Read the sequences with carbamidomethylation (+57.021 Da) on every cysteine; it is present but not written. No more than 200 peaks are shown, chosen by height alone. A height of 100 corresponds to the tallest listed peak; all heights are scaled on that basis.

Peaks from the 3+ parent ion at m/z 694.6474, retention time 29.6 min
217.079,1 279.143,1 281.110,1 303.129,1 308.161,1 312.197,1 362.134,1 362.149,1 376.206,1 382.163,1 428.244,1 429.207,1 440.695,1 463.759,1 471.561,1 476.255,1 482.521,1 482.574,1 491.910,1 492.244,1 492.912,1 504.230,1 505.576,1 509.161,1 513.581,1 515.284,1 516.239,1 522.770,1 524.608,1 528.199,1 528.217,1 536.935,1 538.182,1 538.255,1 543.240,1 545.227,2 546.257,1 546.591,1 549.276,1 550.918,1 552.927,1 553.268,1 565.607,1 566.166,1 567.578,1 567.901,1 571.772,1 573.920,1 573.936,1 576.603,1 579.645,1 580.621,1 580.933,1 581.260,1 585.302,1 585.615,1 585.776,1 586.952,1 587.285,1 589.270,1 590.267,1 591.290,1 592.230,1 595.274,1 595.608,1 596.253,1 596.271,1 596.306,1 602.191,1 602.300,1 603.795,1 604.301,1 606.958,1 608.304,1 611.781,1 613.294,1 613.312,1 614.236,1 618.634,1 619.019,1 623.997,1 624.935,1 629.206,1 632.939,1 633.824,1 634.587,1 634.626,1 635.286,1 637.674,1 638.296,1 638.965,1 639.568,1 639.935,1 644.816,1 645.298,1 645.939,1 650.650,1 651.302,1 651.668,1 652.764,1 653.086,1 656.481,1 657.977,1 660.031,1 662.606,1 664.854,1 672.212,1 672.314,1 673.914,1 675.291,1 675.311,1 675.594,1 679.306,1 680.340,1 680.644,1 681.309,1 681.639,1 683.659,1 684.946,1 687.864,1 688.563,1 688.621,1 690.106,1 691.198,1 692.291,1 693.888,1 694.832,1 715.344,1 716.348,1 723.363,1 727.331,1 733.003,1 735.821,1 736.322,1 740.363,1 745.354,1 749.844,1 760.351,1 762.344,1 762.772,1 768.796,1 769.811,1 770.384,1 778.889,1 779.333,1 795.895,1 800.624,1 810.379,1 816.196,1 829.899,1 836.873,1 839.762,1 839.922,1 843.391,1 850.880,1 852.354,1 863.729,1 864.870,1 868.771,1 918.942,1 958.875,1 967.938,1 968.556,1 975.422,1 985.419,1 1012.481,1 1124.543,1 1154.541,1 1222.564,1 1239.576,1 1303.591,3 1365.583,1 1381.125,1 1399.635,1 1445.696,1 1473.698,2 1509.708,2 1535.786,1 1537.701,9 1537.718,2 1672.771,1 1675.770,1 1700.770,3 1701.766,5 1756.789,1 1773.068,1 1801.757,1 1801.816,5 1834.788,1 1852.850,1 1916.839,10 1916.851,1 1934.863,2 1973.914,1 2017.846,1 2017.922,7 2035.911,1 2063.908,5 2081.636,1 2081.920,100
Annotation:
m/z 281.110: y2
m/z 382.163: y3
m/z 545.227: y4
m/z 779.333: y6
m/z 613.294: b5
m/z 595.274: b9^2
m/z 1303.591: b10
m/z 1537.701: b12
m/z 1700.770: b13
m/z 850.880: b13^2
m/z 1801.816: b14
m/z 1916.839: b15
m/z 1473.698: b12-CH4SO
m/z 760.351: b12-H2O^2
m/z 1852.850: b15-CH4SO
m/z 585.302: a5
m/z 1509.708: a12
m/z 1672.771: a13
m/z 2081.920: parent
m/z 516.239: int. TREE
m/z 1701.766: b13 13C
Top hit: PTREEIRCM(ox)NPHYTDF
Confidence: 90%
Formula: C88H132N26O29S2
Error: +5.2 ppm
Bonds covered: 7 of 15
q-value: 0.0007
Precursor neutral mass: 2080.920 Da
Order not fixed by the main ion series: P1-E5, I6-M9, P11-H12

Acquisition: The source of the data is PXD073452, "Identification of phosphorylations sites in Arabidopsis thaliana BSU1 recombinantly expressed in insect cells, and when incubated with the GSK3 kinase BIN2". The sample was taken from Arabidopsis thaliana. Recombinant proteins run on SDS-PAGE, Coomassie-stained bands excised and digested with trypsin or chymotrypsin; nano-LC C18 reversed-phase separation with data-dependent MS/MS on a timsTOF Pro (PASEF) or Orbitrap Fusion (HCD, ion trap MS2). Proteins were digested with chymotrypsin.